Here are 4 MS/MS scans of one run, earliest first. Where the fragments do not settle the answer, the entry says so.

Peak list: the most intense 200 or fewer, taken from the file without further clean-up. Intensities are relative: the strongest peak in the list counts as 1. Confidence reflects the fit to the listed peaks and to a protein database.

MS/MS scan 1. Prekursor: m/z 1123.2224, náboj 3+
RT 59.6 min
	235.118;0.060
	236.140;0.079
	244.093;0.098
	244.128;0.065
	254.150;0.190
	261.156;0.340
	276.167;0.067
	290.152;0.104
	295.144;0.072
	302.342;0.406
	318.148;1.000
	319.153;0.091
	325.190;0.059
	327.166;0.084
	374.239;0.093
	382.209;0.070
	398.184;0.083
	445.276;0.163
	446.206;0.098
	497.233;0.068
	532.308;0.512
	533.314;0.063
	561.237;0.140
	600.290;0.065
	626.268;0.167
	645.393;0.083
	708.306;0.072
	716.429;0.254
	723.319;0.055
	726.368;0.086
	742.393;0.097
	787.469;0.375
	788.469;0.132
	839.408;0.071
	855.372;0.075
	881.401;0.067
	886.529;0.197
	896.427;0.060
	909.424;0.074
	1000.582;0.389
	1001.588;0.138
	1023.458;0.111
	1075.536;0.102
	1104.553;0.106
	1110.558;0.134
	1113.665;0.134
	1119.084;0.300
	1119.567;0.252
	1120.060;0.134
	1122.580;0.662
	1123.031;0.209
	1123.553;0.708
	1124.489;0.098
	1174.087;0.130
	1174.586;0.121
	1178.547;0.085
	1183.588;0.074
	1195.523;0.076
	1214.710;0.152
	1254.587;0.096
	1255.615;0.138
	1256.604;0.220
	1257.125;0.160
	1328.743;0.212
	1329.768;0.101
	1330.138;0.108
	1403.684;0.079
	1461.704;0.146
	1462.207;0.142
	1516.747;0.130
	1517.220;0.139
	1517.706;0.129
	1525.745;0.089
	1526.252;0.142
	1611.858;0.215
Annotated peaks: 261.16 [y(2)], 374.24 [y(3)], 445.28 [y(4)], 532.31 [y(5)], 645.39 [y(6)], 716.43 [y(7)], 787.47 [y(8)], 886.53 [y(9)], 1000.58 [y(10)], 1113.67 [y(11)], 1214.71 [y(12)], 1328.74 [y(13)], 1611.86 [y(15)], 1119.57 [y(20) 2+], 1183.59 [y(21) 2+], 1257.13 [y(22) 2+], 1461.70 [y(25) 2+], 1525.75 [y(26) 2+], 318.15 [b(3)], 446.21 [b(4)], 561.24 [b(5)], 708.31 [b(6)], 855.37 [b(7)], 244.13 [y(2)-NH3], 1110.56 [y(20)-H2O 2+], 1516.75 [y(26)-H2O 2+], 1517.22 [y(26)-NH3 2+], 254.15 [b(3)-CH4SO], 382.21 [b(4)-CH4SO], 497.23 [b(5)-CH4SO], 290.15 [a(3)], 235.12 [int PH], 244.09 [int QD], 295.14 [int FF], 398.18 [int PHY], 319.15 [b(3) isotope], 533.31 [y(5) isotope], 788.47 [y(8) isotope], 1001.59 [y(10) isotope], 1120.06 [y(20) 2+ isotope], 1462.21 [y(25) 2+ isotope], 1526.25 [y(26) 2+ isotope]
Likeliest peptide: M[Oxidation]AVQDFFFQPHYN[Deamidated]NPWNTLNVAAISAINK (prob. 0.40); M[Oxidation]AVQDFFFQPHYNN[Deamidated]PWNTLNVAAISAINK (prob. 0.40)

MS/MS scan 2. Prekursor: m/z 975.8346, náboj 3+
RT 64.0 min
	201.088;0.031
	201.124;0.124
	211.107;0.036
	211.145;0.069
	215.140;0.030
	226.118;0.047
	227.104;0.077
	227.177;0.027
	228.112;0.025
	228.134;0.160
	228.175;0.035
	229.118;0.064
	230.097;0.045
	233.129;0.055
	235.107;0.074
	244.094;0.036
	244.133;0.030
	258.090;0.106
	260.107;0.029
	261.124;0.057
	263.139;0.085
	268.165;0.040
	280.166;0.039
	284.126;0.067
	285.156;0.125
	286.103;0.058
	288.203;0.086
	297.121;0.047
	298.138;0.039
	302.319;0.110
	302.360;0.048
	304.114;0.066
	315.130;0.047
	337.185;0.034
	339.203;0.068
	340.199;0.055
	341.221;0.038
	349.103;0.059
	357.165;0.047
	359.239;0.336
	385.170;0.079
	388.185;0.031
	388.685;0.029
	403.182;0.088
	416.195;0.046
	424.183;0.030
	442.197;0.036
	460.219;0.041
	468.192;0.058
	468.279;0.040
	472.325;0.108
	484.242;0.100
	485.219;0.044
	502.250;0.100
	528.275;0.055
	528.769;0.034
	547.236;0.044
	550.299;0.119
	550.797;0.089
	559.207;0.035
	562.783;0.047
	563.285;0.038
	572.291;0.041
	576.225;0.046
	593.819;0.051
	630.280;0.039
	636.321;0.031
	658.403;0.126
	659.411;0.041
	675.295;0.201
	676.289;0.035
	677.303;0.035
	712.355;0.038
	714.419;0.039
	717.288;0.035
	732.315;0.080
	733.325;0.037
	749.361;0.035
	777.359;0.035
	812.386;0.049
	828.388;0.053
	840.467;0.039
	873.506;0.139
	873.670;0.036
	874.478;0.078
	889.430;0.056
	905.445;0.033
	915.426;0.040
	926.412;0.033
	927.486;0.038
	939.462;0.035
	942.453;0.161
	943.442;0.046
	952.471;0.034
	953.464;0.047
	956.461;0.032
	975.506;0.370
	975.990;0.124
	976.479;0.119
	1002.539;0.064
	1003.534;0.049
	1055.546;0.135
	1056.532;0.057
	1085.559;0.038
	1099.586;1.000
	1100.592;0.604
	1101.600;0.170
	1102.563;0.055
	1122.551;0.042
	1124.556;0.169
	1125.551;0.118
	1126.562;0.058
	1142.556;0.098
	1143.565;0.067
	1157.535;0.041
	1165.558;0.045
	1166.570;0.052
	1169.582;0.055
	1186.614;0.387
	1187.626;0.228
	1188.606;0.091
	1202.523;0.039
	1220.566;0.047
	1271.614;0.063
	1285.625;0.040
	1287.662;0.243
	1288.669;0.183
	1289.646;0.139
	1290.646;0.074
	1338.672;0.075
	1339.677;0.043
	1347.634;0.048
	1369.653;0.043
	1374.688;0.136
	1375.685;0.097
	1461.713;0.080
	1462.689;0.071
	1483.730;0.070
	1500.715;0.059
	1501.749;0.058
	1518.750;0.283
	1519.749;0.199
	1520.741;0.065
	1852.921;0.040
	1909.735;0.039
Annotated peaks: 288.20 [y(2)], 359.24 [y(3)], 472.33 [y(4)], 658.40 [y(5)], 873.51 [y(7)], 1002.54 [y(8)], 1099.59 [y(9)], 550.30 [y(9) 2+], 1186.61 [y(10)], 593.82 [y(10) 2+], 1287.66 [y(11)], 1374.69 [y(12)], 1518.75 [y(14)], 228.13 [b(2)], 285.16 [b(3)], 416.20 [b(4)], 576.23 [b(5)], 675.30 [b(6)], 732.32 [b(7)], 1461.71 [b(14)], 1169.58 [y(10)-NH3], 1501.75 [y(14)-NH3], 211.11 [b(2)-NH3], 559.21 [b(5)-NH3], 201.12 [int LS], 227.10 [int PE], 227.18 [int LL], 235.11 [int SF], 260.11 [int C[Carbamidomethyl]V], 550.80 [y(9) 2+ isotope], 659.41 [y(5) isotope], 733.33 [b(7) isotope], 1003.53 [y(8) isotope], 1100.59 [y(9) isotope], 1101.60 [y(9) 2nd isotope], 1187.63 [y(10) isotope], 1288.67 [y(11) isotope], 1375.69 [y(12) isotope], 1519.75 [y(14) isotope], 1520.74 [y(14) 2nd isotope]
Likeliest peptide: VQGMC[Carbamidomethyl]VGP[Oxidation]LLSFVGSSTSPESQWIALR picked at isotope +3 (prob. 0.90)
Intensity explained: 50%

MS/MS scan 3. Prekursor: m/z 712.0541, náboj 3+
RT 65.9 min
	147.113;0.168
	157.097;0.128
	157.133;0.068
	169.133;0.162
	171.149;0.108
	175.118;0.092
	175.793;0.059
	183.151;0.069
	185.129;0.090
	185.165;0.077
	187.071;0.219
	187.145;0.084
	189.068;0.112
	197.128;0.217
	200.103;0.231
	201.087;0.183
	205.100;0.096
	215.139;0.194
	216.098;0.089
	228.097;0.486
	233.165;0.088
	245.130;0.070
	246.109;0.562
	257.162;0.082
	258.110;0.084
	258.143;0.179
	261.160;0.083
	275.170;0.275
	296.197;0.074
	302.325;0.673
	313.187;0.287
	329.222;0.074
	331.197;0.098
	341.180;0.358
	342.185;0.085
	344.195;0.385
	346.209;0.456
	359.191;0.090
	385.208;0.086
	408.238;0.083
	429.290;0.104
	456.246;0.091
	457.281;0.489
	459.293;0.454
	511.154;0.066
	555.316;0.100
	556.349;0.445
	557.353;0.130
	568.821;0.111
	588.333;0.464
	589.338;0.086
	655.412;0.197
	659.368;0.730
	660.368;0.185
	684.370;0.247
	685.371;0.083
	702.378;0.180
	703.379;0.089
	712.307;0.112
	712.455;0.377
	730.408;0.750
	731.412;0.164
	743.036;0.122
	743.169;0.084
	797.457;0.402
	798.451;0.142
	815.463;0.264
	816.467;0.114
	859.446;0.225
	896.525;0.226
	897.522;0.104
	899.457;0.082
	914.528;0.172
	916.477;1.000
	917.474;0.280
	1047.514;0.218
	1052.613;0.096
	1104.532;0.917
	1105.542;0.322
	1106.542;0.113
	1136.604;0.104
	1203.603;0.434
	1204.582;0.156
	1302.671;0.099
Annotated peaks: 147.11 [y(1)], 275.17 [y(2)], 346.21 [y(3)], 459.29 [y(4)], 588.33 [y(5)], 659.37 [y(6)], 730.41 [y(7)], 859.45 [y(8)], 916.48 [y(9)], 246.11 [b(3)], 359.19 [b(4)], 456.25 [b(5)], 555.32 [b(6)], 702.38 [b(7)], 815.46 [b(8)], 914.53 [b(9)], 257.16 [y(2)-H2O], 258.14 [y(2)-NH3], 899.46 [y(9)-NH3], 228.10 [b(3)-H2O], 341.18 [b(4)-H2O], 684.37 [b(7)-H2O], 797.46 [b(8)-H2O], 896.53 [b(9)-H2O], 1052.61 [b(11)-H2O], 331.20 [a(4)], 157.10 [int VG], 157.13 [int LA-CO], 169.13 [int PV-CO], 185.13 [int LA], 187.07 [int GE], 187.15 [int TL-CO], 197.13 [int PV], 200.10 [int AQ], 201.09 [int EA], 215.14 [int TL], 233.17 [int FL-CO], 258.11 [int GEA], 261.16 [int FL], 313.19 [int LAQ], 344.20 [int PVF], 385.21 [int AAEL], 457.28 [int LPVF], 556.35 [int PVFLV], 655.41 [int PVFLVV], 342.19 [b(4)-H2O isotope], 557.35 [int PVFLV isotope], 589.34 [y(5) isotope], 660.37 [y(6) isotope], 685.37 [b(7)-H2O isotope], 703.38 [b(7) isotope], 731.41 [y(7) isotope], 816.47 [b(8) isotope], 897.52 [b(9)-H2O isotope], 917.47 [y(9) isotope]
Likeliest peptide: SGTLPVFLVVGM[Oxidation]GEAAELAQK picked at isotope +1 (prob. 0.90)
Intensity explained: 72%; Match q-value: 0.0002

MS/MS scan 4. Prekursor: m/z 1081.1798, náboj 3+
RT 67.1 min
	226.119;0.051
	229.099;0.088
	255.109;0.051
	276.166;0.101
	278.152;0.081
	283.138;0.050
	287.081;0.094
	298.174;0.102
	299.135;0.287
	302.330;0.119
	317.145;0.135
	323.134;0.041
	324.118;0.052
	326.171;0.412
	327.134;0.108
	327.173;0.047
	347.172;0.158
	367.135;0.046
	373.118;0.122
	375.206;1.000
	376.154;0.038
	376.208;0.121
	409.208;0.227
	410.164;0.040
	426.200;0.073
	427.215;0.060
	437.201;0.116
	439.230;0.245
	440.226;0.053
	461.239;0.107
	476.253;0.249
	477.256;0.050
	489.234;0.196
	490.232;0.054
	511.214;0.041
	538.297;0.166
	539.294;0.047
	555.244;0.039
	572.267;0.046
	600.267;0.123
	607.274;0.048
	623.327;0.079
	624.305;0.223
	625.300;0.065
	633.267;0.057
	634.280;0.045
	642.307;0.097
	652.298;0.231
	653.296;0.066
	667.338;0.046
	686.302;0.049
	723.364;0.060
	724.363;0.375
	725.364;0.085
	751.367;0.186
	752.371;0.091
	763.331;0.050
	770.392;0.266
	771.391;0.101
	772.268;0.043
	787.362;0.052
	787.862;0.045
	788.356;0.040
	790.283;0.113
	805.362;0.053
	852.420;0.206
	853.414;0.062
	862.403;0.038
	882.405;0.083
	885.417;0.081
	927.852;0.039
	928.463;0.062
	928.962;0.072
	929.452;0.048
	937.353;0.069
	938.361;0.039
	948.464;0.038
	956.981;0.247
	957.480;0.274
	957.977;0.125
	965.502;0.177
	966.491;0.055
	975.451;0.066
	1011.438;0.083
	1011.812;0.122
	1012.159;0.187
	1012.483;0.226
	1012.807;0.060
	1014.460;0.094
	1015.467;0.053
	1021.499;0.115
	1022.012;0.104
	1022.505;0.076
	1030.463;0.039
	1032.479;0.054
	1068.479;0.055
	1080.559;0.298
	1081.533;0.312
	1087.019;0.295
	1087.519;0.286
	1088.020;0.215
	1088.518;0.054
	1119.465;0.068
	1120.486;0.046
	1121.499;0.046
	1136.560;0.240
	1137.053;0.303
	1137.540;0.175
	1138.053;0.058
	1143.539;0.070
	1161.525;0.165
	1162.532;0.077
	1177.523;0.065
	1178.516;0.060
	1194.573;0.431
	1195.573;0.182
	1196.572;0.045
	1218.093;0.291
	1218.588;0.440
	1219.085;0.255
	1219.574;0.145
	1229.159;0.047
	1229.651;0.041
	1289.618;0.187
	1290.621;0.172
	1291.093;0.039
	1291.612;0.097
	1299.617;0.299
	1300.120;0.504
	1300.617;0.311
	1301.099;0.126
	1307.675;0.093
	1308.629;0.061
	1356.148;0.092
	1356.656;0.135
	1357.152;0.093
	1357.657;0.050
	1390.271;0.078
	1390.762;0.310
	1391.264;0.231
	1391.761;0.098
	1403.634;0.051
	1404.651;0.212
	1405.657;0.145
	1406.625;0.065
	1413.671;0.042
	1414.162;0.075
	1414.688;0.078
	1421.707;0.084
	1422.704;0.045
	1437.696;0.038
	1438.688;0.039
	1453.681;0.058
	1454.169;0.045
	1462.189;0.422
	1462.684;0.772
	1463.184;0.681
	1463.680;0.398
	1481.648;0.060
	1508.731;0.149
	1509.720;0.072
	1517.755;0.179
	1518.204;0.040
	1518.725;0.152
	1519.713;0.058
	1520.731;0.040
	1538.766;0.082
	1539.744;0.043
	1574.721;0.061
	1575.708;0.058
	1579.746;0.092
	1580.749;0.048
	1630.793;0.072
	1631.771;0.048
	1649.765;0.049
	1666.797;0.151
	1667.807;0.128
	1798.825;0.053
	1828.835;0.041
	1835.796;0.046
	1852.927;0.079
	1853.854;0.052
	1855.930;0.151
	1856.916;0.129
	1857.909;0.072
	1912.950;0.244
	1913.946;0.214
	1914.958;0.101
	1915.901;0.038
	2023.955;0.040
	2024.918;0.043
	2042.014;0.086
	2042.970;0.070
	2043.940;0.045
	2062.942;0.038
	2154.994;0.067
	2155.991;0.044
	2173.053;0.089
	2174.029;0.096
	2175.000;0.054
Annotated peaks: 278.15 [y(2)], 375.21 [y(3)], 476.25 [y(4)], 623.33 [y(5)], 770.39 [y(6)], 885.42 [y(7)], 1014.46 [y(8)], 1161.53 [y(9)], 1289.62 [y(10)], 1404.65 [y(11)], 1517.76 [y(12)], 1630.79 [y(13)], 1855.93 [y(15)], 928.46 [y(15) 2+], 1912.95 [y(16)], 956.98 [y(16) 2+], 2042.01 [y(17)], 1021.50 [y(17) 2+], 2173.05 [y(18)], 1087.02 [y(18) 2+], 1136.56 [y(19) 2+], 1218.09 [y(20) 2+], 1299.62 [y(21) 2+], 1356.15 [y(22) 2+], 1413.67 [y(23) 2+], 1462.19 [y(24) 2+], 317.15 [b(3)], 642.31 [b(6)], 805.36 [b(7)], 1481.65 [b(13)], 572.27 [y(9)-H2O 2+], 948.46 [y(16)-NH3 2+], 2023.96 [y(17)-H2O], 2154.99 [y(18)-H2O], 1291.09 [y(21)-NH3 2+], 1453.68 [y(24)-NH3 2+], 299.14 [b(3)-H2O], 511.21 [b(5)-H2O], 624.31 [b(6)-H2O], 787.36 [b(7)-H2O], 226.12 [int QP], 229.10 [int PM], 283.14 [int GPQ], 326.17 [int PDI], 327.13 [int YY], 426.20 [int YYV], 489.23 [int PDIY], 555.24 [int DIYY], 652.30 [int PDIYY], 751.37 [int PDIYYV], 327.17 [int PDI isotope], 376.21 [y(3) isotope], 477.26 [y(4) isotope], 490.23 [int PDIY isotope], 653.30 [int PDIYY isotope], 752.37 [int PDIYYV isotope], 771.39 [y(6) isotope], 928.96 [y(15) 2+ isotope], 957.48 [y(16) 2+ isotope], 957.98 [y(16) 2+ 2nd isotope], 1015.47 [y(8) isotope], 1087.52 [y(18) 2+ isotope], 1088.02 [y(18) 2+ 2nd isotope], 1088.52 [y(18) 2+ 3rd isotope], 1137.05 [y(19) 2+ isotope], 1162.53 [y(9) isotope], 1218.59 [y(20) 2+ isotope], 1219.09 [y(20) 2+ 2nd isotope], 1290.62 [y(10) isotope], 1300.12 [y(21) 2+ isotope], 1300.62 [y(21) 2+ 2nd isotope], 1356.66 [y(22) 2+ isotope], 1357.15 [y(22) 2+ 2nd isotope], 1357.66 [y(22) 2+ 3rd isotope], 1405.66 [y(11) isotope], 1414.16 [y(23) 2+ isotope], 1462.68 [y(24) 2+ isotope], 1463.18 [y(24) 2+ 2nd isotope], 1463.68 [y(24) 2+ 3rd isotope], 1913.95 [y(16) isotope], 1914.96 [y(16) 2nd isotope], 2155.99 [y(18)-H2O isotope]
Likeliest peptide: TSQPDIYYVMEGPQLLDKFEDFFTPMK picked at isotope +2 (prob. 0.99)
Intensity explained: 57%; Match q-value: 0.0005

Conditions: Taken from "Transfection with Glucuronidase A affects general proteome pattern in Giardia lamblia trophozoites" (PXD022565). The sample is from Giardia duodenalis assemblage B. Sample details: strain: WBC6; material: trophozoites; genotype: wild type (untransfected); medium: modified TYI-S-33. Protease used: trypsin. MS/MS on Q Exactive HF, fragmentation by HCD.